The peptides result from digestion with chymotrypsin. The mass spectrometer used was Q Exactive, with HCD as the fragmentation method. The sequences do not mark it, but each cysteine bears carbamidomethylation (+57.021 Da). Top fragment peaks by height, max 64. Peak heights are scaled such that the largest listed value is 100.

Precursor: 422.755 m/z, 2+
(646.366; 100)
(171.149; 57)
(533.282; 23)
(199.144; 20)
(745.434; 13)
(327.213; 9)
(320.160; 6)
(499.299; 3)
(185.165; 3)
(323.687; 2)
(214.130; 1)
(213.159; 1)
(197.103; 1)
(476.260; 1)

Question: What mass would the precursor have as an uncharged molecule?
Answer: Using (m/z − 1.00728) × 2, the mass is 843.495 Da.

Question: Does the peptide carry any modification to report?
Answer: No reportable modification.

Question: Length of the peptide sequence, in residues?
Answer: It has 8 residues.

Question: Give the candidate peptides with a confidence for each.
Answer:
1. VVLGRPGF (firm, 99%)

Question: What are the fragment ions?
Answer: a2 171.15; internal VL-CO 185.17; b2 199.14; internal VL 213.16; internal GR 214.13; y3 320.16; y6++ 323.69; internal LGR 327.21; y4 476.26; y5 533.28; y6 646.37; y7 745.43